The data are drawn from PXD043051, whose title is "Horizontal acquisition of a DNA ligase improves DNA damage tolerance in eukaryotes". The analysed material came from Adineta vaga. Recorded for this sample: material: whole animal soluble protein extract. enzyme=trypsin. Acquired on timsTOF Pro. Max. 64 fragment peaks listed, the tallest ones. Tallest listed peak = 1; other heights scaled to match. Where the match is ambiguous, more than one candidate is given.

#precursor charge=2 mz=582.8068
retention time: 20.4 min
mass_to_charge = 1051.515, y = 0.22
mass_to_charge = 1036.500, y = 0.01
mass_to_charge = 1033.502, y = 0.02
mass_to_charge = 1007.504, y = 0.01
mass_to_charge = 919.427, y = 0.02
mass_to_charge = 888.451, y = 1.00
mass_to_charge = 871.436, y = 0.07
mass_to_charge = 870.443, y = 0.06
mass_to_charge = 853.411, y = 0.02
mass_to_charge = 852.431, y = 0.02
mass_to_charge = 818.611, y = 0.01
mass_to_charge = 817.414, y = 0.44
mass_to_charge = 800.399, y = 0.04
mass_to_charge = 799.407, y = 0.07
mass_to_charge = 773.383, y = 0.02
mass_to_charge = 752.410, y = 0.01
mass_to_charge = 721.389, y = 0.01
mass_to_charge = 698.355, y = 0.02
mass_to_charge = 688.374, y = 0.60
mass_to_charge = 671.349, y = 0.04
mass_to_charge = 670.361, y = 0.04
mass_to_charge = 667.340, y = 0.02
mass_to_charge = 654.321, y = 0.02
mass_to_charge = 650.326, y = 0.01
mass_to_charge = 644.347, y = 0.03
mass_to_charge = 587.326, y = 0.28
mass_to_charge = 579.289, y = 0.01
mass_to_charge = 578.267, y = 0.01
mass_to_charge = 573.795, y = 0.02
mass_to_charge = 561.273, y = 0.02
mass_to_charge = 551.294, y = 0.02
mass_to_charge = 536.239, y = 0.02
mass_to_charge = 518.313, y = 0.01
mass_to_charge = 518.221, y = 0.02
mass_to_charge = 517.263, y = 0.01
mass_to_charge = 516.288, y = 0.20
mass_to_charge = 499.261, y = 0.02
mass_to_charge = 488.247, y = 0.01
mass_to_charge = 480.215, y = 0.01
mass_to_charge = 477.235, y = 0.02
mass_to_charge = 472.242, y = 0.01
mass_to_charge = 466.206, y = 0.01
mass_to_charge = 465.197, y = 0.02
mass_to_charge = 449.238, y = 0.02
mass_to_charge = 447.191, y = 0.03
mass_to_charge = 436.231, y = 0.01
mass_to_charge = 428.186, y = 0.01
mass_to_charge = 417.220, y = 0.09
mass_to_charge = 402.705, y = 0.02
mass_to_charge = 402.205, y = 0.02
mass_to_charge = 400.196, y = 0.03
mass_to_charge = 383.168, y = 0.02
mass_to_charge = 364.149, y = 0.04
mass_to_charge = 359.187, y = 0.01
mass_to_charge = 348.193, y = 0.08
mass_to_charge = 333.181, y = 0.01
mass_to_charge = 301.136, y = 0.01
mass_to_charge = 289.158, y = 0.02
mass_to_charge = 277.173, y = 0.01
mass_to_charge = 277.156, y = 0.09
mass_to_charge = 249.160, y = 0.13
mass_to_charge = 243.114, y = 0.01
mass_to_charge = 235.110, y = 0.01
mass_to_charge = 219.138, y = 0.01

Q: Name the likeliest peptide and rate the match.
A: IYAETAVQNR
P(correct): 0.99

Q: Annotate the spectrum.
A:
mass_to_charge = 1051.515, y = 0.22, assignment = y9
mass_to_charge = 1036.500, y = 0.01, assignment = none
mass_to_charge = 1033.502, y = 0.02, assignment = y9-H2O
mass_to_charge = 1007.504, y = 0.01, assignment = none
mass_to_charge = 919.427, y = 0.02, assignment = none
mass_to_charge = 888.451, y = 1.00, assignment = y8
mass_to_charge = 871.436, y = 0.07, assignment = none
mass_to_charge = 870.443, y = 0.06, assignment = y8-H2O
mass_to_charge = 853.411, y = 0.02, assignment = none
mass_to_charge = 852.431, y = 0.02, assignment = none
mass_to_charge = 818.611, y = 0.01, assignment = none
mass_to_charge = 817.414, y = 0.44, assignment = y7
mass_to_charge = 800.399, y = 0.04, assignment = none
mass_to_charge = 799.407, y = 0.07, assignment = y7-H2O
mass_to_charge = 773.383, y = 0.02, assignment = none
mass_to_charge = 752.410, y = 0.01, assignment = none
mass_to_charge = 721.389, y = 0.01, assignment = none
mass_to_charge = 698.355, y = 0.02, assignment = none
mass_to_charge = 688.374, y = 0.60, assignment = y6
mass_to_charge = 671.349, y = 0.04, assignment = y6-NH3
mass_to_charge = 670.361, y = 0.04, assignment = y6-H2O
mass_to_charge = 667.340, y = 0.02, assignment = none
mass_to_charge = 654.321, y = 0.02, assignment = none
mass_to_charge = 650.326, y = 0.01, assignment = none
mass_to_charge = 644.347, y = 0.03, assignment = none
mass_to_charge = 587.326, y = 0.28, assignment = y5
mass_to_charge = 579.289, y = 0.01, assignment = none
mass_to_charge = 578.267, y = 0.01, assignment = none
mass_to_charge = 573.795, y = 0.02, assignment = precursor-H2O²⁺
mass_to_charge = 561.273, y = 0.02, assignment = none
mass_to_charge = 551.294, y = 0.02, assignment = none
mass_to_charge = 536.239, y = 0.02, assignment = none
mass_to_charge = 518.313, y = 0.01, assignment = none
mass_to_charge = 518.221, y = 0.02, assignment = none
mass_to_charge = 517.263, y = 0.01, assignment = none
mass_to_charge = 516.288, y = 0.20, assignment = y4
mass_to_charge = 499.261, y = 0.02, assignment = y4-NH3
mass_to_charge = 488.247, y = 0.01, assignment = none
mass_to_charge = 480.215, y = 0.01, assignment = none
mass_to_charge = 477.235, y = 0.02, assignment = b4
mass_to_charge = 472.242, y = 0.01, assignment = none
mass_to_charge = 466.206, y = 0.01, assignment = none
mass_to_charge = 465.197, y = 0.02, assignment = YAET internal
mass_to_charge = 449.238, y = 0.02, assignment = a4
mass_to_charge = 447.191, y = 0.03, assignment = none
mass_to_charge = 436.231, y = 0.01, assignment = none
mass_to_charge = 428.186, y = 0.01, assignment = none
mass_to_charge = 417.220, y = 0.09, assignment = y3
mass_to_charge = 402.705, y = 0.02, assignment = none
mass_to_charge = 402.205, y = 0.02, assignment = none
mass_to_charge = 400.196, y = 0.03, assignment = y3-NH3
mass_to_charge = 383.168, y = 0.02, assignment = none
mass_to_charge = 364.149, y = 0.04, assignment = YAE internal
mass_to_charge = 359.187, y = 0.01, assignment = none
mass_to_charge = 348.193, y = 0.08, assignment = b3
mass_to_charge = 333.181, y = 0.01, assignment = none
mass_to_charge = 301.136, y = 0.01, assignment = none
mass_to_charge = 289.158, y = 0.02, assignment = y2
mass_to_charge = 277.173, y = 0.01, assignment = none
mass_to_charge = 277.156, y = 0.09, assignment = b2
mass_to_charge = 249.160, y = 0.13, assignment = a2
mass_to_charge = 243.114, y = 0.01, assignment = none
mass_to_charge = 235.110, y = 0.01, assignment = none
mass_to_charge = 219.138, y = 0.01, assignment = none